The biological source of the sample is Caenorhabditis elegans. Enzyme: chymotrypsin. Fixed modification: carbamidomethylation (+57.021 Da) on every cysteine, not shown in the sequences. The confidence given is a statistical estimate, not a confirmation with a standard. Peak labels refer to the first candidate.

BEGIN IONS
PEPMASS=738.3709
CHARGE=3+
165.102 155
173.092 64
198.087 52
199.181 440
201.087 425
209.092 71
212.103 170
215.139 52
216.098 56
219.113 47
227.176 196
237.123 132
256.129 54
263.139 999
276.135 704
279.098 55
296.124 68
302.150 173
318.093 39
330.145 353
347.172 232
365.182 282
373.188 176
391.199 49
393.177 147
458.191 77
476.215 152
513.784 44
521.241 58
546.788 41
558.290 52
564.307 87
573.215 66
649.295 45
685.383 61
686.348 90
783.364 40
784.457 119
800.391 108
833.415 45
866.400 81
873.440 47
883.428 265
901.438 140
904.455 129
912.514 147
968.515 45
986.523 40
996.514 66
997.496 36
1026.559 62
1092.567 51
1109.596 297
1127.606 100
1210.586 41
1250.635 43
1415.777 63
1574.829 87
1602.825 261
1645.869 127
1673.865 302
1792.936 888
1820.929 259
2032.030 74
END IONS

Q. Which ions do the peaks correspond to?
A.
263.139  b2
1792.936  a17
1673.865  b16
1602.825  b15
1820.929  b17
393.177  y3
904.455  b8
1645.869  a16
1574.829  a15
2032.030  b19
296.124  y2
279.098  y2-NH3
833.415  b7
649.295  b5
1210.586  y11

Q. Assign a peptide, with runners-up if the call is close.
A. VYDRDLAAVGVGRTEAFPNY (0.99)

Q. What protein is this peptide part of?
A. Cytochrome b-c1 complex subunit 1, mitochondrial (ucr-1, P98080), residues 440 to 459.

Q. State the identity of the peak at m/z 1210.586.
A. The peak at m/z 1210.586 belongs to y11, i.e. the last 11 residues (GVGRTEAFPNY), charge 1+.

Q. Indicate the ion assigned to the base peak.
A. m/z 263.139 represents b2, namely the first 2 residues (VY), charge 1+.